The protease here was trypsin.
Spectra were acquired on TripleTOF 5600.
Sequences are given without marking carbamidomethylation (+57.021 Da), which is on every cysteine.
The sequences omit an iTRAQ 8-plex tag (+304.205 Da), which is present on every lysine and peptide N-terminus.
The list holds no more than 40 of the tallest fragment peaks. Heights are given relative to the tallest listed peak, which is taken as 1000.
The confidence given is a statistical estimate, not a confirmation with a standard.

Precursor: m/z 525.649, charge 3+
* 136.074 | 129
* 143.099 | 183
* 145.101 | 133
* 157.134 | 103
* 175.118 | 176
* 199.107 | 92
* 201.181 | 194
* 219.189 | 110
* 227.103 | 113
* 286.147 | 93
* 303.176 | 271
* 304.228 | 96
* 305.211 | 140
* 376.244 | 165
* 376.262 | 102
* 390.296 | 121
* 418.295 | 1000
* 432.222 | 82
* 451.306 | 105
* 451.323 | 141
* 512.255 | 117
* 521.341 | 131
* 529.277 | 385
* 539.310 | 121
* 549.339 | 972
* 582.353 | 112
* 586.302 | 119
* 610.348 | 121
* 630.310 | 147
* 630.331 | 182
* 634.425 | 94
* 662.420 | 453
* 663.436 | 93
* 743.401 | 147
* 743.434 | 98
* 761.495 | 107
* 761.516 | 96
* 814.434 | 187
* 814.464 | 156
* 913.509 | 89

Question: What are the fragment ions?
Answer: [(175.118, "y1 +R"), (303.176, "y2 +Q"), (432.222, "y3 +E"), (529.277, "y4 +P"), (630.331, "y5 +T"), (743.401, "y6 +I"), (814.434, "y7 +A"), (913.509, "y8 +V"), (418.295, "b1 +L"), (549.339, "b2 +M"), (662.420, "b3 +I"), (761.495, "b4 +V"), (286.147, "y2-NH3"), (512.255, "y4-NH3"), (390.296, "a1"), (521.341, "a2"), (634.425, "a3"), (199.107, "int(TP)"), (227.103, "int(PE)"), (305.211, "whole tag")]

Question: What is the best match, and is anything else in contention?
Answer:
- LMIVAITPEQR 99%

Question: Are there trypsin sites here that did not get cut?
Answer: None present.